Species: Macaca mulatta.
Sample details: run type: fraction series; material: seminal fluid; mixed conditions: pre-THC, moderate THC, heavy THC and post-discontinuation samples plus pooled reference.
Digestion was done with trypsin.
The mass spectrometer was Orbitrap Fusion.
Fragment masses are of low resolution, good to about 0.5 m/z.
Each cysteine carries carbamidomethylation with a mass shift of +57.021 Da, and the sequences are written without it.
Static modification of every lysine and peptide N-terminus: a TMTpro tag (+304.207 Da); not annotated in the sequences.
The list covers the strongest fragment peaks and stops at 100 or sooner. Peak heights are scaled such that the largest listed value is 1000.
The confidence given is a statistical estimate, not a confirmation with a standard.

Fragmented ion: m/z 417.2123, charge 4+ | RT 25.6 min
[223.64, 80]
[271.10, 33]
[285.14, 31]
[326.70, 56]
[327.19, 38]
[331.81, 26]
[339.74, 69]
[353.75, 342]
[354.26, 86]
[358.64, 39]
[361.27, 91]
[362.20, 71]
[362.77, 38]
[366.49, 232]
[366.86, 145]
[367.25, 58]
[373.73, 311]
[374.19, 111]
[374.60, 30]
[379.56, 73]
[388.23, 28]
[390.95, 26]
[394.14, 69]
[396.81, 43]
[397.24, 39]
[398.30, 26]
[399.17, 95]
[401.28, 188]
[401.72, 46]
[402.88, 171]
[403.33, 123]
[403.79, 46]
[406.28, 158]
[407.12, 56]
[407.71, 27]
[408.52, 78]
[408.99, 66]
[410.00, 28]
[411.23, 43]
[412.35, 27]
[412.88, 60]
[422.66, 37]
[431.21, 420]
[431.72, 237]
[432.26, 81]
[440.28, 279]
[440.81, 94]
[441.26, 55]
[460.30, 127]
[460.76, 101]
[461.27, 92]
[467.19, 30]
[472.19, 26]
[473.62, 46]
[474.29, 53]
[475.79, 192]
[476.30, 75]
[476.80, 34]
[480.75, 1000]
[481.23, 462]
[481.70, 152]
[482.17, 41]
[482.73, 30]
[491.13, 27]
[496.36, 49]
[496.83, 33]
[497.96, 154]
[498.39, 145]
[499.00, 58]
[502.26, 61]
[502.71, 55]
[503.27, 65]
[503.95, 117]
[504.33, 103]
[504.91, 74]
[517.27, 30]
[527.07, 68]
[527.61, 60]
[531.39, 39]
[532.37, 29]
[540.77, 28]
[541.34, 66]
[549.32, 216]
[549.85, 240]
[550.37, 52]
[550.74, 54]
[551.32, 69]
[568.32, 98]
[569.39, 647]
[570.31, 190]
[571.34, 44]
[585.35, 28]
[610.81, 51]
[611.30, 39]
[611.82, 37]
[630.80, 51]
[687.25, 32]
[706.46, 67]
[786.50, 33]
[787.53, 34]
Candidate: TYHVDANDRDR, 99%
PTMs: only the fixed ones
Molecular formula: C63[13C]7H109N21[15N]2O24
Monoisotopic mass: 1664.8191 Da
Bonds covered: 5 of 10
Order not fixed by the main ion series: A6-R11
Peak assignments:
- 353.75: b3++
- 373.73: y6++
- 403.33: b4++
- 406.28: b1
- 407.12: b1 M+1
- 431.21: y7++
- 460.76: b5++
- 480.75: y8++
- 549.32: y9++
- 569.39: b2
- 570.31: b2 M+1
- 706.46: b3